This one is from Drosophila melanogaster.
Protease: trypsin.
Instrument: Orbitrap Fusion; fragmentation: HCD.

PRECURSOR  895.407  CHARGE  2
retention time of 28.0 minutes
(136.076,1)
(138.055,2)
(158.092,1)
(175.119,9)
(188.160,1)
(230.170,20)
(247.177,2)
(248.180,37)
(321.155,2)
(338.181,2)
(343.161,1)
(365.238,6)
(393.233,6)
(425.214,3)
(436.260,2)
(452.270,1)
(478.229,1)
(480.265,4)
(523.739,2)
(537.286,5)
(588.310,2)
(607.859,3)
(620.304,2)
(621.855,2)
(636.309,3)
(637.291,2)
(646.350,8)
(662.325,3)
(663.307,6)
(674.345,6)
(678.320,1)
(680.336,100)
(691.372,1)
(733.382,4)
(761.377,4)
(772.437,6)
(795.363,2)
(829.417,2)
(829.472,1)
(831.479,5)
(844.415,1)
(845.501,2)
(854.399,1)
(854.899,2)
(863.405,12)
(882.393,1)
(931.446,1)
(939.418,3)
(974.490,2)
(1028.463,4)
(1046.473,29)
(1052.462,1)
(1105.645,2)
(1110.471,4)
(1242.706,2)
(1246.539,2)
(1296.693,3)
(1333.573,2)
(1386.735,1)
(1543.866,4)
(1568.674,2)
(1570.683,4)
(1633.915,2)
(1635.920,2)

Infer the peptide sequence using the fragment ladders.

The precursor at m/z 895.407, charge 2+, has a neutral mass of 1788.799 Da.

y series, reading in from the C-terminus, initial value water plus a proton (19.018):
y1 175.119: +156.101 = R
y2 338.181: +163.062 = Y
y3 425.214: +87.033 = S
y? 680.336: +255.122 = a gap that this step does not resolve
y? 795.363: +115.027 = D
y? 882.393: +87.030 = S
Subtract the last y ion from the whole peptide (MH+): 907.41 = a gap that this step does not resolve

b ladder (N-terminus first), start = proton (1.007):
b1 393.233: +392.226 = Y with the terminal +229.16
b2 480.265: +87.032 = S
b3 537.286: +57.021 = G
b4 674.345: +137.059 = H
b5 761.377: +87.032 = S
b? 1110.471: +349.094 = a gap that this step does not resolve

Given the precursor mass, the b ion at 761.377 and the y ion at 882.393 break bonds that are 147.04 apart: M(+15.99)

These steps get as far as (tmt)-YSGHSM(ox)SD[255.122 Da]SYR, leaving the gaps open.

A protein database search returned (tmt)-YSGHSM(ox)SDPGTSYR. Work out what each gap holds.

255.122 = PGT (calculated 255.122)
Total: 1788.794 Da calculated, 1788.799 Da from the precursor.

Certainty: 99%
Assigned peaks: [(136.076, "imm. Y"), (158.092, "y(1)-NH3"), (175.119, "y(1)"), (230.170, "intact tag"), (321.155, "y(2)-NH3"), (338.181, "y(2)"), (343.161, "internal PGTS"), (365.238, "a(1)"), (393.233, "b(1)"), (425.214, "y(3)"), (452.270, "a(2)"), (480.265, "b(2)"), (537.286, "b(3)"), (646.350, "a(4)"), (662.325, "y(6)-H2O"), (663.307, "y(6)-NH3"), (674.345, "b(4)"), (680.336, "y(6)"), (733.382, "a(5)"), (761.377, "b(5)"), (795.363, "y(7)"), (844.415, "b(6)-CH4SO"), (863.405, "parent-CH4SO 2+"), (882.393, "y(8)"), (931.446, "b(7)-CH4SO"), (1046.473, "b(8)-CH4SO"), (1052.462, "y(10)-CH4SO"), (1110.471, "b(8)"), (1246.539, "b(10)-H2O"), (1333.573, "y(13)-CH4SO")]